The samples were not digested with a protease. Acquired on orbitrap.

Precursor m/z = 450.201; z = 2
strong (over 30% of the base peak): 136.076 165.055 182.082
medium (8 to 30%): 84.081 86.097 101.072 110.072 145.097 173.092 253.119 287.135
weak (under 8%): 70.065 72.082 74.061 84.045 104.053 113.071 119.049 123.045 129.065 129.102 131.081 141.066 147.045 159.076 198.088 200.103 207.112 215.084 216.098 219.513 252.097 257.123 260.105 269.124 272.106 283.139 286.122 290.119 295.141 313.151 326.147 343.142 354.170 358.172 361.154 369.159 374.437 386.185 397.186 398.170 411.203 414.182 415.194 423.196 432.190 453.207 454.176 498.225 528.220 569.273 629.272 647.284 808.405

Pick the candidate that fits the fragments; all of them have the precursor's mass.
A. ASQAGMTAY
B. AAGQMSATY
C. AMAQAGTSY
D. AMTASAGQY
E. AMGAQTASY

The answer is A, ASQAGMTAY. A count of matched b and y ions gives 8 for A, 3 for B, 2 for C, 1 for D and 2 for E.

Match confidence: confident
Labelled peaks: 74.061: imm(T); 84.045: imm(Q-NH3); 101.072: imm(Q); 104.053: imm(M); 129.065: internal-AG; 131.081: a2; 136.076: imm(Y); 141.066: b2-H2O; 145.097: internal-TA-CO; 159.076: b2; 173.092: internal-TA; 182.082: y1; 198.088: internal-SQ-H2O; 200.103: internal-QA; 216.098: internal-SQ; 253.119: y2; 257.123: internal-QAG; 260.105: internal-AGM; 269.124: b3-H2O; 272.106: internal-GMT-H2O; 287.135: b3; 290.119: internal-GMT; 354.170: y3; 358.172: b4; 361.154: internal-AGMT; 397.186: b5-H2O; 398.170: b5-NH3; 415.194: b5; 528.220: b6-H2O; 629.272: b7-H2O; 647.284: b7